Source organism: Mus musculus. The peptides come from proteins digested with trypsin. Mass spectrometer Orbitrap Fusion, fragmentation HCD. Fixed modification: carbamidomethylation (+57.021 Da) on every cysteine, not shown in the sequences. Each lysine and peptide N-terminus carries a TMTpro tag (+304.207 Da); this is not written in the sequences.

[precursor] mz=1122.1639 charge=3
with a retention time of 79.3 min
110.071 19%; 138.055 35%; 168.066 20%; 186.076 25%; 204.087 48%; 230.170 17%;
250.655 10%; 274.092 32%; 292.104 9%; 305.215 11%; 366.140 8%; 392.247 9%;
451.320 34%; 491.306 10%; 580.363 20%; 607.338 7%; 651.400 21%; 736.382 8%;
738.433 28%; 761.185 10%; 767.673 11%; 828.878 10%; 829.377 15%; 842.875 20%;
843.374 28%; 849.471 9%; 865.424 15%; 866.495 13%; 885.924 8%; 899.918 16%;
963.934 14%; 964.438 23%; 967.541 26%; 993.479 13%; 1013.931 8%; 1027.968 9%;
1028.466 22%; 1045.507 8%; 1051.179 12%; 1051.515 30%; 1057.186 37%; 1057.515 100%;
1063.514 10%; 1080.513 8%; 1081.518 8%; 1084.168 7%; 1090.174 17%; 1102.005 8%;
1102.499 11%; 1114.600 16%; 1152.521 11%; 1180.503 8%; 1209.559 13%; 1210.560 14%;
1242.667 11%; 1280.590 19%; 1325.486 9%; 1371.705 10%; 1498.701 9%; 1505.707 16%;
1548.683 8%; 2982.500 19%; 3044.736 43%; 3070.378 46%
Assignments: 110.071 = H immonium; 305.215 = cleaved tag; 392.247 = b1; 451.320 = y1; 580.363 = y2; 607.338 = b3; 651.400 = y3; 736.382 = b4; 738.433 = y4; 849.471 = y5-17; 865.424 = b5; 866.495 = y5; 967.541 = y6; 993.479 = b6; 1080.513 = b7; 1081.518 = b7 M+1; 1114.600 = y7; 1209.559 = b8; 1210.560 = b8 M+1; 1242.667 = y8; 1280.590 = b9; 1371.705 = y9
First choice: SQSEEQSEAS(+79.97)S(+79.97)EHLEQFTQSAEK
Posterior probability: 0.99
Close rivals: none found
Chemical formula: C121[13C]14H214N32[15N]4O59P2
Monoisotopic mass: 3363.4678 Da
Error: +0.6 ppm
Matched intensity: 29%
Backbone bonds with an ion: 17 of 22
From protein: Soluble lamin-associated protein of 75 kDa (Fam169a, Q5XG69)
Precursor neutral mass: 3363.470 Da
Stretches of unproven order: Q2-S3, S10-L14